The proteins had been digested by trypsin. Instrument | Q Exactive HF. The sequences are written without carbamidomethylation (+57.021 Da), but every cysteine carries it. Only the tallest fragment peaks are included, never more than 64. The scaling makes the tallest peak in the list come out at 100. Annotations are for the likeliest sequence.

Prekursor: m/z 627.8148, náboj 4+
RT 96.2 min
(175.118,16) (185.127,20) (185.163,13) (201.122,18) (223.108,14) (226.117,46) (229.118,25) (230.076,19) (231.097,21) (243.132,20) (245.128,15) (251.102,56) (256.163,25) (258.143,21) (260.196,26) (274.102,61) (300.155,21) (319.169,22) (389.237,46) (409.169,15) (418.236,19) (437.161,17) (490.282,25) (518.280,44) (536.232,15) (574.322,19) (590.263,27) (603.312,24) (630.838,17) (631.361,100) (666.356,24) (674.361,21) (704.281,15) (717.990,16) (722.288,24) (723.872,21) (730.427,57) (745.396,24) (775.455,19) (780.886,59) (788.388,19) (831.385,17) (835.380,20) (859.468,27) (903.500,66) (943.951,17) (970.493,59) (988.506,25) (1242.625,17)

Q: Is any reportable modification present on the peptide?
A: No, none to report.

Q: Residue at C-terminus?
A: It is lysine (K).

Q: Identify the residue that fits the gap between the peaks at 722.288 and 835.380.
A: It works out to 113.092, which fits leucine or isoleucine (L/I) (residue mass 113.084).

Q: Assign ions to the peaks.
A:
ion	m/z
y2	260.196
b3	274.102
int EGL	300.155
y3	389.237
a4	409.169
b4	437.161
y4	490.282
b5	536.232
y12 2+	630.838
y13 2+	666.356
b7-H2O	704.281
b7	722.288
y14 2+	723.872
y7	775.455
y15 2+	780.886
b8	835.380
y9	903.500

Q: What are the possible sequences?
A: SADYVEGLINDANDKGATALTEIK
ID confidence: confident

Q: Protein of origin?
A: NADP-dependent glyceraldehyde-3-phosphate dehydrogenase (IGS65_004625, A0AAX1K4Y0), residues 330 to 353.